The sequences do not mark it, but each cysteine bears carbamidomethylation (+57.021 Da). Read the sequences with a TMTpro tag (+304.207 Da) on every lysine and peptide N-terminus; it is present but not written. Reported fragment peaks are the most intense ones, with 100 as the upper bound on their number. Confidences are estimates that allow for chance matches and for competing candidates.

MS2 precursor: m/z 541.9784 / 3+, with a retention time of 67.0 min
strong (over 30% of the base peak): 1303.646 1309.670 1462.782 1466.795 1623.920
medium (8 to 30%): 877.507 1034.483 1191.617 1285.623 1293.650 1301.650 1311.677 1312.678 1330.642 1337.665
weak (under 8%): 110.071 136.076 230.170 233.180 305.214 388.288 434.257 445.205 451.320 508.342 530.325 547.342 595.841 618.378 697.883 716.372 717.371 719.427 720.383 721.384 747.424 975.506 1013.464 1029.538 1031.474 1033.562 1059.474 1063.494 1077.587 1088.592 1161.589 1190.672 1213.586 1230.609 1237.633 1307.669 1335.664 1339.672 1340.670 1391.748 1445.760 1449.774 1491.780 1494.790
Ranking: unknown

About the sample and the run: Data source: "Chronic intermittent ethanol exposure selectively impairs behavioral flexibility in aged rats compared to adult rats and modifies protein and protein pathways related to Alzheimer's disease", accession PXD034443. Taxon: Rattus norvegicus. Conditions of this sample: material: hippocampus; time: aged (70 weeks old at start); tmt mix: ethanol gavage and water gavage rats; fraction: 2. Proteins were subjected to digestion with trypsin. Note that the instrument was Q Exactive HF.